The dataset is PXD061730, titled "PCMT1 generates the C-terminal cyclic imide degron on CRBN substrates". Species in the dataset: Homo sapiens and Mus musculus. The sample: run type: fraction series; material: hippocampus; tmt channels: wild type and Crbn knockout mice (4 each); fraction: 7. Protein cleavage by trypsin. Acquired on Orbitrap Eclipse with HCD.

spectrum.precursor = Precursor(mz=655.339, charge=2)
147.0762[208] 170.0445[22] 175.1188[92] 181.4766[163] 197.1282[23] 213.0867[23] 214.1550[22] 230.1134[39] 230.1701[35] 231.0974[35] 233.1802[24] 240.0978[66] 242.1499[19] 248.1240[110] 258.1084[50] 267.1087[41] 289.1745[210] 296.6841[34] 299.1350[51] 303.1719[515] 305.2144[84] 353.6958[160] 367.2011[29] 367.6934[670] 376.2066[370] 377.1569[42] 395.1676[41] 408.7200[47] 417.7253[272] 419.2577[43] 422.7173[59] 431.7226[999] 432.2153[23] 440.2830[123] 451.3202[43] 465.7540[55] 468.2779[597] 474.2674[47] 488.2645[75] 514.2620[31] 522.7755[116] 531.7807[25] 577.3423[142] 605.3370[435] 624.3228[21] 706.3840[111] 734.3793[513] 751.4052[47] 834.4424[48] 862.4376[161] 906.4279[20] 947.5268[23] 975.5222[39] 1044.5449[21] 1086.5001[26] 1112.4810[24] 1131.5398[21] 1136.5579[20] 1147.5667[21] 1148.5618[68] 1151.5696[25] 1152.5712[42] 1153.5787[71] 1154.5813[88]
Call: (+304.21)-YHEQLSTQ
Certainty: 99%
Molecular formula: C51[13C]7H89N13[15N]2O19; Monoisotopic mass: 1308.6635 Da; Matched intensity: 55%; Bonds covered: 7 of 7; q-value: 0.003; Measured neutral mass: 1308.663 Da
Ion assignments:
* 147.0762 = y1
* 214.1550 = int(QL-CO)
* 230.1134 = y2-H2O
* 231.0974 = y2-NH3
* 240.0978 = int(EQ-H2O)
* 242.1499 = int(QL)
* 248.1240 = y2
* 258.1084 = int(EQ)
* 267.1087 = int(HE)
* 305.2144 = tag ion
* 377.1569 = int(HEQ-H2O)
* 395.1676 = int(HEQ)
* 422.7173 = b4-H2O++
* 431.7226 = b4++
* 440.2830 = a1
* 468.2779 = b1
* 488.2645 = b5++
* 522.7755 = b6-H2O++
* 531.7807 = b6++
* 577.3423 = a2
* 605.3370 = b2
* 706.3840 = a3
* 734.3793 = b3
* 834.4424 = a4
* 862.4376 = b4
* 947.5268 = a5
* 975.5222 = b5
* 1044.5449 = b6-H2O